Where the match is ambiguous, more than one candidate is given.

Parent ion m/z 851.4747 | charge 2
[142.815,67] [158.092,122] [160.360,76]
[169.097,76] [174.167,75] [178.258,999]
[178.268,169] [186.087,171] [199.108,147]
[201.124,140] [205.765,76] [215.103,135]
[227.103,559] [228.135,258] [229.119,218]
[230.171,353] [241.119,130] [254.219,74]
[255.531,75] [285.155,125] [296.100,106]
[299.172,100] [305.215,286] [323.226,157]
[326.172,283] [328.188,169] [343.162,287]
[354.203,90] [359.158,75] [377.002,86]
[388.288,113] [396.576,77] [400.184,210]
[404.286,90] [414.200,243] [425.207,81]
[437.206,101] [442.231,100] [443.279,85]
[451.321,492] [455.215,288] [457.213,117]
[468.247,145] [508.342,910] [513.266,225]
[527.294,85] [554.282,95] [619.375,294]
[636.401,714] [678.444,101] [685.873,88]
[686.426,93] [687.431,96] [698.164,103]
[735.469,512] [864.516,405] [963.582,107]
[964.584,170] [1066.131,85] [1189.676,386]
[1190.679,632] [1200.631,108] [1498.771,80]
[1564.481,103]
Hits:
#1 VDINAPEVEVQGK(tmtpro) | very high
Molecular formula: C68[13C]7H125N17[15N]2O25
Intensity explained: 47%
From protein: AHNAK nucleoprotein (Ahnak, E9Q616)
Neutral mass: 1700.935 Da
Residues whose order the peaks leave open: V1-D2, P6-E7
Ions assigned:
[142.815,67][?] [158.092,122][?] [160.360,76][?]
[169.097,76][?] [174.167,75][?] [178.258,999][?]
[178.268,169][?] [186.087,171][?] [199.108,147][?]
[201.124,140][?] [205.765,76][?] [215.103,135][b(2)+]
[227.103,559][?] [228.135,258][?] [229.119,218][?]
[230.171,353][?] [241.119,130][?] [254.219,74][?]
[255.531,75][?] [285.155,125][internal VQG] [296.100,106][?]
[299.172,100][internal INA] [305.215,286][tag ion] [323.226,157][?]
[326.172,283][internal PEV] [328.188,169][b(3)+] [343.162,287][internal DIN]
[354.203,90][?] [359.158,75][?] [377.002,86][?]
[388.288,113][?] [396.576,77][?] [400.184,210][?]
[404.286,90][?] [414.200,243][internal DINA] [425.207,81][b(4)-NH3+]
[437.206,101][?] [442.231,100][b(4)+] [443.279,85][?]
[451.321,492][y(1)+] [455.215,288][internal PEVE] [457.213,117][?]
[468.247,145][?] [508.342,910][y(2)+] [513.266,225][b(5)+]
[527.294,85][?] [554.282,95][internal PEVEV] [619.375,294][y(3)-NH3+]
[636.401,714][y(3)+] [678.444,101][?] [685.873,88][?]
[686.426,93][?] [687.431,96][?] [698.164,103][?]
[735.469,512][y(4)+] [864.516,405][y(5)+] [963.582,107][y(6)+]
[964.584,170][?] [1066.131,85][?] [1189.676,386][y(8)+]
[1190.679,632][?] [1200.631,108][?] [1498.771,80][?]
[1564.481,103][?]

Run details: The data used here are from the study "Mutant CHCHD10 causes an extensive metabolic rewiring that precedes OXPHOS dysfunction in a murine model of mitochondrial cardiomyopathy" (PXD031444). The sample was prepared from Mus musculus. Experimental condition: material: heart. Proteolysis: trypsin. Fragmentation: HCD; instrument: Orbitrap Fusion Lumos.